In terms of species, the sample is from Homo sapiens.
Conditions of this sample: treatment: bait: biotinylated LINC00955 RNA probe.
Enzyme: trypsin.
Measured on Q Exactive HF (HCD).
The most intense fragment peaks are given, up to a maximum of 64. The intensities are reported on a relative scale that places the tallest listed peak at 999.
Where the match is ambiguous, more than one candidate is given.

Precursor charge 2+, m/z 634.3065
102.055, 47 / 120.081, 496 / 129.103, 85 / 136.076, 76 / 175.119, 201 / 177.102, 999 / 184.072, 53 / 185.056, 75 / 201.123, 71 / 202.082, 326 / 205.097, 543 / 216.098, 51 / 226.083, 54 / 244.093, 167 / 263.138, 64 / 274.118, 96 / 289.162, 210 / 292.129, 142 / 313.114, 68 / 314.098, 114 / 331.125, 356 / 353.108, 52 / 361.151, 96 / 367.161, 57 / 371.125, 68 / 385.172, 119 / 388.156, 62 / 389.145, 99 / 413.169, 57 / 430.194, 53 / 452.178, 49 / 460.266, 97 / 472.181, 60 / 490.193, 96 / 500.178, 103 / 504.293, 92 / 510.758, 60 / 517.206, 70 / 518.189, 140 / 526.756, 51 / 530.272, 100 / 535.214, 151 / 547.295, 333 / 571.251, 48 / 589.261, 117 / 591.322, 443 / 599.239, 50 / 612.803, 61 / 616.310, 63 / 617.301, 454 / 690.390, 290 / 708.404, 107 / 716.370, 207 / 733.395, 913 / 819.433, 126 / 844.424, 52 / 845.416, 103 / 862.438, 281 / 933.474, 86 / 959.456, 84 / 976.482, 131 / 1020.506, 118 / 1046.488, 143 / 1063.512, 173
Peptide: GFSNEVSSK[Carbamyl]NR (highly likely, 90%)
PTMs: carbamylation on K9 | Formula: C51H82N18O20 | Calculated monoisotopic mass: 1266.5953 Da | Error: +2.5 ppm | Intensity explained: 72% | Backbone bonds with an ion: 8 of 10 | From protein: Nuclear speckle splicing regulatory protein 1 (NSRP1, Q9H0G5) | Protein positions: 216-226 | Measured neutral mass: 1266.598 Da | Residues whose order the peaks leave open: G1-F2, V6-S7
Peak assignments:
102.055: imm E
120.081: imm F
175.119: y1
177.102: a2
184.072: int(SN-H2O)
202.082: int(SN)
205.097: b2
216.098: int(NE-CO)
226.083: int(NE-H2O)
244.093: int(NE)
274.118: b3-H2O
289.162: y2
292.129: b3
313.114: int(SNE-H2O)
331.125: int(SNE)
389.145: b4-NH3
430.194: int(SNEV)
460.266: y3
517.206: b5-H2O
518.189: b5-NH3
530.272: y4-NH3
535.214: b5
547.295: y4
616.310: y5-H2O
617.301: y5-NH3
716.370: y6-NH3
733.395: y6
844.424: y7-H2O
845.416: y7-NH3
862.438: y7
959.456: y8-NH3
976.482: y8
1046.488: y9-NH3
1063.512: y9